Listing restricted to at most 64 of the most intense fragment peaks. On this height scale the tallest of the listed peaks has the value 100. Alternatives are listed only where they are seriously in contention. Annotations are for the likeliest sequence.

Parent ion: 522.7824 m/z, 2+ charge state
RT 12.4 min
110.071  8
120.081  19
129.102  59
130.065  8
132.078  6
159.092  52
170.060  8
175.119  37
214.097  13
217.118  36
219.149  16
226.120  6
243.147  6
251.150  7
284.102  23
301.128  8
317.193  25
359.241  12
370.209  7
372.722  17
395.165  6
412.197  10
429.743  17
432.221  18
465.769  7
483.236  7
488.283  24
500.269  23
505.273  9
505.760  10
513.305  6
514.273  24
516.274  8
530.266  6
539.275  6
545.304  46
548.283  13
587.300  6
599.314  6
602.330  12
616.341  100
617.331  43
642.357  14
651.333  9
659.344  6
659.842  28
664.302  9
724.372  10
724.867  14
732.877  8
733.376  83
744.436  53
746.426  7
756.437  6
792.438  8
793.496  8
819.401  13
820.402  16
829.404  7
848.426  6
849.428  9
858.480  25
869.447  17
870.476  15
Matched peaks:
ion	m/z
y1 +R	175.119
y3 +AA	317.193
y4 +D	432.221
y5 +L	545.304
y6 +A	616.341
y7 +K	744.436
y7 2+	372.722
y8 +N	858.480
y8 2+	429.743
b2 +WN	301.128
y6-NH3	599.314
b2-NH3	284.102
b3-NH3	412.197
b4-NH3	483.236
prec-NH3 2+	514.273
internal NK	243.147
W immonium	159.092
Assignment: WNKALDAAR
ID confidence: 99%
Molecular formula: C46H73N15O13 | Mass error: -0.9 ppm | Explained intensity: 41% | Protein's organism: Akkermansia muciniphila | Measured neutral mass: 1043.550 Da

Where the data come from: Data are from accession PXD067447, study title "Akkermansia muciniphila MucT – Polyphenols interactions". Derived from Akkermansia muciniphila ATCC BAA-835. Experimental condition: strain: MucT (ATCC BAA-835); material: cells; medium: basal medium; treatment: vehicle control; time: 12 h. Digestion: trypsin. For these measurements the instrument was Orbitrap Exploris 480 and fragmentation was done by HCD.